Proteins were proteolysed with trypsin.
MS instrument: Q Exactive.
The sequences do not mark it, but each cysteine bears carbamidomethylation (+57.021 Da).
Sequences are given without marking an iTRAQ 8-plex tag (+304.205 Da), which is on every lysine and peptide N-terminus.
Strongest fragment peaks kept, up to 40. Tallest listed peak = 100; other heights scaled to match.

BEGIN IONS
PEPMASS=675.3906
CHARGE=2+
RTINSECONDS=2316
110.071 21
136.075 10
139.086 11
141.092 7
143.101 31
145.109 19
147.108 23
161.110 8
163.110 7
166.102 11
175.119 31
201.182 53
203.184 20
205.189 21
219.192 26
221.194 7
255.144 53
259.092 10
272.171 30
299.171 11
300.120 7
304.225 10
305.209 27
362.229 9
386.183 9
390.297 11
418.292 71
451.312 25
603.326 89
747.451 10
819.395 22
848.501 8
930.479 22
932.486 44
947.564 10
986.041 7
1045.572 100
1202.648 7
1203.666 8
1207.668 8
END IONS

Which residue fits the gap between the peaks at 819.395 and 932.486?
The gap equals 113.091 and corresponds to leucine or isoleucine (L/I), which has a residue mass of 113.084.

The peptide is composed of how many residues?
Residues: 9.

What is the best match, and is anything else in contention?
LLSETVMPR, probability 0.99

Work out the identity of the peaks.
y1+ 175.119
y2+ 272.171
y5+ 603.326
y7+ 819.395
y8+ 932.486
b1+ 418.292
b4+ 747.451
b5+ 848.501
b6+ 947.564
y2-NH3+ 255.144
y3-NH3+ 386.183
a1+ 390.297
whole tag 305.209

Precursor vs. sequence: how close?
The m/z should be 675.3918 in theory, so the error is -1.8 ppm.

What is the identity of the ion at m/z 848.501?
The ion observed at m/z 848.501 is b5+. It represents the first 5 residues (LLSET), charge 1+.

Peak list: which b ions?
b1, b4, b5 and b6.

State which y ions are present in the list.
y1, y2, y5, y7 and y8.